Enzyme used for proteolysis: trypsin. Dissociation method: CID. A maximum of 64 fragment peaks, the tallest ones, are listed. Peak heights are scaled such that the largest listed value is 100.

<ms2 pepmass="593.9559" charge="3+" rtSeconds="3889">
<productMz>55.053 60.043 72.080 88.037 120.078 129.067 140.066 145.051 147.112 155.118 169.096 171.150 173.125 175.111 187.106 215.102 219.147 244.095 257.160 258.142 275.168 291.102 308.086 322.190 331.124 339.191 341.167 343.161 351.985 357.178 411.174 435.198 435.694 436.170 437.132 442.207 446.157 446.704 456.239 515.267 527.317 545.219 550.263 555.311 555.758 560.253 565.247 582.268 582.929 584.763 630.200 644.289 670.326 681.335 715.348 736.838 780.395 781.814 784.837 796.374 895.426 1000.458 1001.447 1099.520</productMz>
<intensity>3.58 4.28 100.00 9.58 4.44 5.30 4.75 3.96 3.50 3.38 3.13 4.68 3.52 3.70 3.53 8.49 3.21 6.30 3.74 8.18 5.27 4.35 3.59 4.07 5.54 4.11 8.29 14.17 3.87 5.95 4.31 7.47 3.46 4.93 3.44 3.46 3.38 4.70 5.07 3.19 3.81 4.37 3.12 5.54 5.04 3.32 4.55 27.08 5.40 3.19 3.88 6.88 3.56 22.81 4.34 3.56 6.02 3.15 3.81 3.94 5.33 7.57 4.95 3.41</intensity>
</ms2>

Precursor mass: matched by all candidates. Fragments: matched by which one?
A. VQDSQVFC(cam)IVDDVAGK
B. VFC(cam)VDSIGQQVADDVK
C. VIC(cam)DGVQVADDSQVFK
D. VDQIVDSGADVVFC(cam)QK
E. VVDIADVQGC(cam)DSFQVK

It is D, VDQIVDSGADVVFC(cam)QK. Per candidate, the matched b and y ions number 3 for A, 1 for B, 1 for C, 15 for D and 2 for E.

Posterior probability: 0.99
Fragment matches: 147.112 [y1], 275.168 [y2], 435.198 [y3], 582.268 [y4], 681.335 [y5], 341.167 [y5++], 780.395 [y6], 895.426 [y7], 555.758 [y10++], 215.102 [b2], 343.161 [b3], 456.239 [b4], 555.311 [b5], 670.326 [b6], 1000.458 [b10], 1099.520 [b11], 257.160 [y2-H2O], 258.142 [y2-NH3], 565.247 [y4-NH3], 796.374 [b8-H2O], 187.106 [a2], 527.317 [a5], 129.067 [internal GA], 331.124 [internal DSGA], 60.043 [S immonium], 72.080 [V immonium], 88.037 [D immonium], 120.078 [F immonium]